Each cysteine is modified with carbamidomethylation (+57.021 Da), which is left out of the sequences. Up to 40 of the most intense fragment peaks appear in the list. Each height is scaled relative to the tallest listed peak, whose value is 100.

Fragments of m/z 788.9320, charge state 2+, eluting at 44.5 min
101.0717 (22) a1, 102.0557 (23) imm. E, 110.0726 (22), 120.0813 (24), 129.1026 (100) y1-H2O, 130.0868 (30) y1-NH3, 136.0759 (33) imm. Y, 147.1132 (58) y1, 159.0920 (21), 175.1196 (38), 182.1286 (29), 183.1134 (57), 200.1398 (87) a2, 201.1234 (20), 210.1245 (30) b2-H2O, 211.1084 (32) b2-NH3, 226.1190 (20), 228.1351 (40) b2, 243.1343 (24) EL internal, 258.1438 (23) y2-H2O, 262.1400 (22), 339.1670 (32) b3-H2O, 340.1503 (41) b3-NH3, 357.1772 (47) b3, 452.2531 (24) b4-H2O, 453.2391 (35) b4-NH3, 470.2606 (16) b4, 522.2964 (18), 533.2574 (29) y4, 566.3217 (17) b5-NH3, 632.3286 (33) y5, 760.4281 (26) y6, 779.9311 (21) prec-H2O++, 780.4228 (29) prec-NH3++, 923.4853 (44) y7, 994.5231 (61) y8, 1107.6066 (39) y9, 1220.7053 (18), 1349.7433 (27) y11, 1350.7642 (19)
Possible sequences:
  QVELLAYKVEQEK 0.99
Modifications: none; Elemental formula: C71H117N17O23; Matched intensity: 77%; Backbone bonds with an ion: 9 of 12; Source protein: Pericentrin (PCNT, O95613); Position in protein: 2563-2575; Precursor neutral mass: 1575.849 Da; Order not fixed by the main ion series: Q1-V2, E10-E12

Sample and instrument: The sample was taken from Homo sapiens. Recorded for this sample: material: purified centrosomes; extract: centrosome fraction; method: nanoLC-MS/MS, Q Exactive. Proteins were digested with trypsin. Fragmentation used: HCD.